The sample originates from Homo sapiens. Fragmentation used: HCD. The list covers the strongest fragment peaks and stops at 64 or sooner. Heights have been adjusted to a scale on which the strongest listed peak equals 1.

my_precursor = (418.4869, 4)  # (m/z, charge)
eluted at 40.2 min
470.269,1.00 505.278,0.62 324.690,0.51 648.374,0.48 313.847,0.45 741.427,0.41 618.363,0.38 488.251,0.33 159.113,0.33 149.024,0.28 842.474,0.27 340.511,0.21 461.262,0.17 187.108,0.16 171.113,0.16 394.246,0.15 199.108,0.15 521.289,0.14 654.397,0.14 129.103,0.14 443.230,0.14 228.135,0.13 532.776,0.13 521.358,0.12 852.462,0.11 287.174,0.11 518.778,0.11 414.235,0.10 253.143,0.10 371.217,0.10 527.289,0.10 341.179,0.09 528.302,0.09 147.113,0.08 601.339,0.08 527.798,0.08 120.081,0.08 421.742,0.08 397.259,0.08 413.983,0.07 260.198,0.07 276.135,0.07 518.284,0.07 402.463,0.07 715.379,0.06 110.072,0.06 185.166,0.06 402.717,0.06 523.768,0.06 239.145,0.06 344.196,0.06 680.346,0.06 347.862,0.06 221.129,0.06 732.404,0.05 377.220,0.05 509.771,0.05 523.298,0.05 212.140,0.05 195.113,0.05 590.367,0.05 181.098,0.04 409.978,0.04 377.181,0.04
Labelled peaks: 470.269 -> y9++, 505.278 -> b4, 313.847 -> y9+++, 741.427 -> y7, 618.363 -> b5, 488.251 -> b4-NH3, 842.474 -> y8, 461.262 -> y9-H2O++, 171.113 -> internal PT-CO, 199.108 -> internal PT, 654.397 -> y6, 129.103 -> y1-H2O, 228.135 -> internal IN, 518.778 -> y10-NH3++, 414.235 -> p-NH3++++, 253.143 -> b4++, 371.217 -> y7++, 527.289 -> y10++, 147.113 -> y1, 601.339 -> b5-NH3, 120.081 -> immonium F, 421.742 -> y8++, 397.259 -> y3, 413.983 -> p-H2O++++, 260.198 -> y2, 276.135 -> internal FQ, 518.284 -> y10-H2O++, 715.379 -> b6-NH3, 110.072 -> immonium H, 732.404 -> b6, 377.220 -> b3, 212.140 -> b2-H2O, 590.367 -> a5, 181.098 -> internal PT-H2O, 377.181 -> internal TFQ
Match: KTFQINPTSGSLHLK
Estimated probability: 99%
Mods: none
Elemental formula: C75H123N21O22
Theoretical neutral mass: 1669.9152 Da
Bond coverage: 10 of 14
Source protein: Protocadherin beta-7 (PCDHB7, Q9Y5E2)
Position in protein: 290-304
Taxon: Homo sapiens
Neutral mass: 1669.918 Da
Residues the ladder does not order: K1-F3, G10-L12